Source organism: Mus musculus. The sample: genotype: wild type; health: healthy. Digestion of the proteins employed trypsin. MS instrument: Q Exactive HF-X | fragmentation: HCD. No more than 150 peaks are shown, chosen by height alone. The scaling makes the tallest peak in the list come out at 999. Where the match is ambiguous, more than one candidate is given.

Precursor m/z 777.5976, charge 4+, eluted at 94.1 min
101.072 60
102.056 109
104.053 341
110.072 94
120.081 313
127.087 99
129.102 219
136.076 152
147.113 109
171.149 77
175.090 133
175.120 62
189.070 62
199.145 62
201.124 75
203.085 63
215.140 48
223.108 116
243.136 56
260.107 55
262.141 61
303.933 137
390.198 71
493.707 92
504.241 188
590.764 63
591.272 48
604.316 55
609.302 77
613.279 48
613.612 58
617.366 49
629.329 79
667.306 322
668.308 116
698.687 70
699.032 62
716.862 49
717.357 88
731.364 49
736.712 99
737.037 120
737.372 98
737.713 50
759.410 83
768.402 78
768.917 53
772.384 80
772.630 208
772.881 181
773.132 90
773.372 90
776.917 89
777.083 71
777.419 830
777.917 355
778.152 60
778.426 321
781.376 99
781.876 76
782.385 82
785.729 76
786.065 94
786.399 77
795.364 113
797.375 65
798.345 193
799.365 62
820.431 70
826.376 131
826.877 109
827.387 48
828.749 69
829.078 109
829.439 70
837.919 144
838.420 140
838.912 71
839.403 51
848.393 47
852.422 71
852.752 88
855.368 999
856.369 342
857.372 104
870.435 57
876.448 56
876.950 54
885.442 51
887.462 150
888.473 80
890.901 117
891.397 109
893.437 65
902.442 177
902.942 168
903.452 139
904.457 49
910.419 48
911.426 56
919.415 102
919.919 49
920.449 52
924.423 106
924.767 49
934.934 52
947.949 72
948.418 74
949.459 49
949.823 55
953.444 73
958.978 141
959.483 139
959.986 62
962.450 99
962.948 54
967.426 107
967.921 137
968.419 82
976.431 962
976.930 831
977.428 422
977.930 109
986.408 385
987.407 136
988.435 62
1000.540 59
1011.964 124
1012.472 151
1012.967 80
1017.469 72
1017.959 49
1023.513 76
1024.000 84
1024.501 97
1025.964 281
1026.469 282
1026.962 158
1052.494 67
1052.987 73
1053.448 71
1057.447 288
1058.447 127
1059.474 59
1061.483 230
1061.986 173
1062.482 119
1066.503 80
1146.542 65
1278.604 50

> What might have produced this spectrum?
DGTQKVTYMVHDFEEGGGVAMGMYNQDK (99%)

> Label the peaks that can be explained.
- 855.368: y7
- 976.431: b18(2+)
- 976.930: b18(2+) iso1
- 977.428: b18(2+) iso2
- 986.408: y8
- 856.369: y7 iso1
- 104.053: imm(M)
- 667.306: y5
- 120.081: imm(F)
- 1057.447: y9
- 1026.469: b19(2+) iso1
- 1025.964: b19(2+)
- 1061.483: b20(2+)
- 129.102: y1-18
- 798.345: y6
- 504.241: y4
- 1061.986: b20(2+) iso1
- 1026.962: b19(2+) iso2
- 136.076: imm(Y)
- 967.921: b18-18(2+) iso1
- 987.407: y8 iso1
- 175.090: AM-28 internal
- 826.376: b14(2+)
- 1058.447: y9 iso1
- 1062.482: b20(2+) iso2
- 890.901: b15(2+)
- 668.308: y5 iso1
- 977.930: b18(2+) iso3
- 102.056: imm(E)
- 891.397: b15(2+) iso1
- 826.877: b14(2+) iso1
- 147.113: y1
- 967.426: b18-18(2+)
- 857.372: y7 iso2
- 919.415: b16(2+)
- 110.072: imm(H)
- 493.707: y8(2+)
- 968.419: b18-18(2+) iso2
- 629.329: b6
- 201.124: VT internal
- 390.198: y3
- 893.437: b8
- 203.085: AM internal
- 189.070: MG internal
- 262.141: y2
- 101.072: imm(Q)
- 613.612: b16(3+) iso1
- 260.107: AMG internal
- 919.919: b16(2+) iso1
- 613.279: b16(3+)